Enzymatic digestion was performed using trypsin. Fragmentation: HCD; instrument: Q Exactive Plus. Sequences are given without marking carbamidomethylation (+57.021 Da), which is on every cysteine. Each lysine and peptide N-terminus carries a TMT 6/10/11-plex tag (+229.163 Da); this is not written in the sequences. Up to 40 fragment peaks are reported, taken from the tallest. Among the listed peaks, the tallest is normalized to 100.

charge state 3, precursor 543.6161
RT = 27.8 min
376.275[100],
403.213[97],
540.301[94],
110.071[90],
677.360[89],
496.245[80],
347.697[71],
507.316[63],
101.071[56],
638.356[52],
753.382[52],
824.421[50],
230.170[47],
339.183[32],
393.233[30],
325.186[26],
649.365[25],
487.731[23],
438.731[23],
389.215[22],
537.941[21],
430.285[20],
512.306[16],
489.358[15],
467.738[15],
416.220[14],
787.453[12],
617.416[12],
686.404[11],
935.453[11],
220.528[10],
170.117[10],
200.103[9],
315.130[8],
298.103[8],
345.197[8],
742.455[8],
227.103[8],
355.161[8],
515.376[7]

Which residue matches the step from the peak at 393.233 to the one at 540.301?
The gap equals 147.068 and corresponds to phenylalanine (F), which has a residue mass of 147.068.

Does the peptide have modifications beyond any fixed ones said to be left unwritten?
No, nothing to report.

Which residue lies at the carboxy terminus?
K = lysine.

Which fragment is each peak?
376.275 is y1 +K, 507.316 is y2 +M, 638.356 is y3 +M, 753.382 is y4 +D, 824.421 is y5 +A, 393.233 is b1 +Y, 540.301 is b2 +F, 677.360 is b3 +H, 339.183 is b3^2, 403.213 is b4^2 +Q, 438.731 is b5^2 +A, 496.245 is b6^2 +D, 935.453 is y6-NH3, 467.738 is y6-H2O^2, 487.731 is b6-NH3^2, 512.306 is a2, 649.365 is a3, 537.941 is precursor-NH3^3, 200.103 is internal QA, 315.130 is internal QAD, 101.071 is imm(Q), 110.071 is imm(H), 230.170 is intact tag

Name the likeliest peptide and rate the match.
YFHQADMMK (confidence 99%)

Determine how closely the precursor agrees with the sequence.
Error +0.5 ppm vs. calculated m/z 543.6158.

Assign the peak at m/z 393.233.
The peak at m/z 393.233 is b1: the first residue (Y), charge 1+.

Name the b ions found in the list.
b1, b2, b3, b4, b5 and b6.

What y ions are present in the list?
y1, y2, y3, y4 and y5.